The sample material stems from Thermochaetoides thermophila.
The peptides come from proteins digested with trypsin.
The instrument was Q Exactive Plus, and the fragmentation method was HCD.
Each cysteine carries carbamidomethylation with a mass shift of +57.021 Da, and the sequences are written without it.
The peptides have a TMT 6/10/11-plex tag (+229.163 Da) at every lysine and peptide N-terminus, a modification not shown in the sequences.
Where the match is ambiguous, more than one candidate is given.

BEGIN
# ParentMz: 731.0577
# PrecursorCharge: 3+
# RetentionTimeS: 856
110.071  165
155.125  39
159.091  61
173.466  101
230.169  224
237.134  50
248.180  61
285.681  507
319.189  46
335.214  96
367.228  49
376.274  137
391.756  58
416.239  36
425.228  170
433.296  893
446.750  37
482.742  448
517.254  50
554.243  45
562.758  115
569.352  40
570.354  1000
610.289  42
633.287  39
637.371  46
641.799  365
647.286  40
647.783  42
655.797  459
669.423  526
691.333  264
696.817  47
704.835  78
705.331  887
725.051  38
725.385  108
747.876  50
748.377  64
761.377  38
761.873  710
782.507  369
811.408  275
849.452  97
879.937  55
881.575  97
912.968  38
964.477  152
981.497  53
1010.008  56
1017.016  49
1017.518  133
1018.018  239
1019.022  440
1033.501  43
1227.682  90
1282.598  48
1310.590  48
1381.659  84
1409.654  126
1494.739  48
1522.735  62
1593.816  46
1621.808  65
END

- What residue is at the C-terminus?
  Lysine (K).

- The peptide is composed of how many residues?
  The peptide is 14 residues long.

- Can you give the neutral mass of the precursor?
  Multiplying (m/z − 1.00728) by 3 gives a neutral mass of 2190.151 Da.

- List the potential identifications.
  1) HNRPDDCWVIVHGK (0.99)

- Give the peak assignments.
  110.071,imm. H
159.091,imm. W
230.169,intact tag
237.134,internal VH
285.681,y_3++
319.189,b_3++
335.214,y_4++
367.228,b_1+
376.274,y_1+
391.756,y_5++
425.228,b_5++
433.296,y_2+
482.742,b_6++
554.243,b_7-NH3++
562.758,b_7++
570.354,y_3+
637.371,b_3+
647.286,b_8-NH3++
647.783,b_8-NH3++ isotope
655.797,b_8++
669.423,y_4+
696.817,b_9-NH3++
705.331,b_9++
725.051,parent-H2O+++
725.385,parent-NH3+++
761.873,b_10++
782.507,y_5+
811.408,b_11++
849.452,b_5+
879.937,b_12++
881.575,y_6+
912.968,y_13++
964.477,b_6+
1227.682,y_8+
1282.598,a_8+
1310.590,b_8+
1381.659,a_9+
1409.654,b_9+
1494.739,a_10+
1522.735,b_10+
1593.816,a_11+
1621.808,b_11+

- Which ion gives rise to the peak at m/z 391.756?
  Identity of m/z 391.756: y_5++ - the last 5 residues (IVHGK), charge 2+.

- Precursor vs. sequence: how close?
  With a calculated m/z of 731.0580, the error comes to -0.4 ppm.

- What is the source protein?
  L-lactate dehydrogenase (cytochrome) (CTHT_0032370, G0S561, Chaetomium thermophilum), residues 12 to 25.

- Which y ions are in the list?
  y1, y2, y3, y4, y5, y6, y8 and y13.